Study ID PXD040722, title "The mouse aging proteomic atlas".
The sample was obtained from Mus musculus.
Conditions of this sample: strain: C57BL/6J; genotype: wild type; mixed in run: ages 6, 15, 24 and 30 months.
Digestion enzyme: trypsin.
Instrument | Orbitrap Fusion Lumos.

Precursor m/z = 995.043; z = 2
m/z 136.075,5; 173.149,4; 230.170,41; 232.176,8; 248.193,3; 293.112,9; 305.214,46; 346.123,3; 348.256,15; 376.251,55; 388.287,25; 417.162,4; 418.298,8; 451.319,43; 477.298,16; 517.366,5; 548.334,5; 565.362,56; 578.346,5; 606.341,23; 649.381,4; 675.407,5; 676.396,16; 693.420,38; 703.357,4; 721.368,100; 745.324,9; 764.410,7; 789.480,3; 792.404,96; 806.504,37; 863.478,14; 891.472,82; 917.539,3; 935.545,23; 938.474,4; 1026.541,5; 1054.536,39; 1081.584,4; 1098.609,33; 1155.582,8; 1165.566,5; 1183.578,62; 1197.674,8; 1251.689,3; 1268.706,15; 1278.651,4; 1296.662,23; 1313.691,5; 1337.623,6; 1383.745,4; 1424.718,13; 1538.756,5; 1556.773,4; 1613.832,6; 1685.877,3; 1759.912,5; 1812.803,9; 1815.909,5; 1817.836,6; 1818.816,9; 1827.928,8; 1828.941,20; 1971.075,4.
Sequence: (+304.21)-ATEDAVYELQNK(+304.21) 99%
PTMs: a TMTpro tag on the N-terminus and a TMTpro tag on K12
Chemical formula: C75[13C]14H143N17[15N]4O29
Calculated mass: 1988.0712 Da
Cleavages seen: 11 of 11
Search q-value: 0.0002
Taxon: Mus musculus
Assigned peaks: 721.368: b4, 792.404: b5, 891.472: b6, 1183.578: b8, 565.362: y2, 376.251: b1, 305.214: intact tag, 451.319: y1, 1054.536: b7, 693.420: y3, 806.504: y4, 1098.609: y6, 1296.662: b9, 935.545: y5, 606.341: b3, 676.396: y3-17, 477.298: b2, 348.256: a1, 1268.706: y8, 863.478: a6, 1424.718: b10, 293.112: int. YE, 1155.582: a8, 1197.674: y7, 764.410: a5, 1613.832: y11, 1026.541: a7, 1165.566: b8-18, 578.346: a3, 1538.756: b11, 548.334: y2-17, 675.407: y3-18, 136.075: immonium Y, 1081.584: y6-17, 1383.745: y9, 417.162: int. TEDA, 1278.651: b9-18, 703.357: b4-18, 1251.689: y8-17, 917.539: y5-18, 789.480: y4-17, 346.123: int. TED